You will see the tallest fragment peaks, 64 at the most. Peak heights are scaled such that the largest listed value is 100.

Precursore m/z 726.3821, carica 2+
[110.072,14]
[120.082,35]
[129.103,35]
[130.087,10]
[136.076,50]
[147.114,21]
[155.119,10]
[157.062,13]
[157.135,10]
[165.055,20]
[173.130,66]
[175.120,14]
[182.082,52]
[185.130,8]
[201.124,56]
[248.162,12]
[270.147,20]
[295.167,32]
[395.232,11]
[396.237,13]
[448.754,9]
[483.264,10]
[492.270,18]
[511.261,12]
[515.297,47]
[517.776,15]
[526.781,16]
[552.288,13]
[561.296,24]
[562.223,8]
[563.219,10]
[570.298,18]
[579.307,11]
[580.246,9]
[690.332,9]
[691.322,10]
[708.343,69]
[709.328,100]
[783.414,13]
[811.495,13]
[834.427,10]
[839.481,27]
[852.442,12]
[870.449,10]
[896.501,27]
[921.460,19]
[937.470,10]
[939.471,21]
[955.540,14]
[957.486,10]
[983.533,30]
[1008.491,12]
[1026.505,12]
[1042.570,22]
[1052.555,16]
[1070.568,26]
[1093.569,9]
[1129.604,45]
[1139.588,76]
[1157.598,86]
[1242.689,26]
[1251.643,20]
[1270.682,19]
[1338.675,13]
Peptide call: LSSARPGGLGSSSLY
Probability correct: 99%
Chemical formula: C62H102N18O22; Error: +5.5 ppm; Intensity explained: 58%; Backbone bonds with an ion: 10 of 14; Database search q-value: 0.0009; Organism: Homo sapiens; Measured neutral mass: 1450.750 Da; Specificity: one end was not made by the enzyme; Residues the ladder does not order: S3-A4, P6-L9
Ion assignments:
[110.072,14] = unknown
[120.082,35] = unknown
[129.103,35] = unknown
[130.087,10] = unknown
[136.076,50] = immonium Y
[147.114,21] = unknown
[155.119,10] = unknown
[157.062,13] = unknown
[157.135,10] = unknown
[165.055,20] = unknown
[173.130,66] = a2
[175.120,14] = unknown
[182.082,52] = y1
[185.130,8] = unknown
[201.124,56] = b2
[248.162,12] = unknown
[270.147,20] = b3-H2O
[295.167,32] = y2
[395.232,11] = unknown
[396.237,13] = unknown
[448.754,9] = b10 2+
[483.264,10] = b11-H2O 2+
[492.270,18] = b11 2+
[511.261,12] = unknown
[515.297,47] = b5
[517.776,15] = unknown
[526.781,16] = b12-H2O 2+
[552.288,13] = unknown
[561.296,24] = unknown
[562.223,8] = unknown
[563.219,10] = unknown
[570.298,18] = b13-H2O 2+
[579.307,11] = b13 2+
[580.246,9] = unknown
[690.332,9] = unknown
[691.322,10] = unknown
[708.343,69] = unknown
[709.328,100] = unknown
[783.414,13] = unknown
[811.495,13] = unknown
[834.427,10] = unknown
[839.481,27] = b9
[852.442,12] = unknown
[870.449,10] = unknown
[896.501,27] = b10
[921.460,19] = unknown
[937.470,10] = y10
[939.471,21] = unknown
[955.540,14] = a11
[957.486,10] = unknown
[983.533,30] = b11
[1008.491,12] = unknown
[1026.505,12] = unknown
[1042.570,22] = a12
[1052.555,16] = b12-H2O
[1070.568,26] = b12
[1093.569,9] = y11
[1129.604,45] = a13
[1139.588,76] = b13-H2O
[1157.598,86] = b13
[1242.689,26] = a14
[1251.643,20] = y13
[1270.682,19] = b14
[1338.675,13] = y14

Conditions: Derived from Homo sapiens. Experimental condition: material: integrin adhesion complexes from keratinocytes; time: 72 h culture; extract: DTBP-crosslinked integrin adhesion complex isolation, in-gel trypsin digestion. The protease here was trypsin. Mass spectrometer: Q Exactive HF.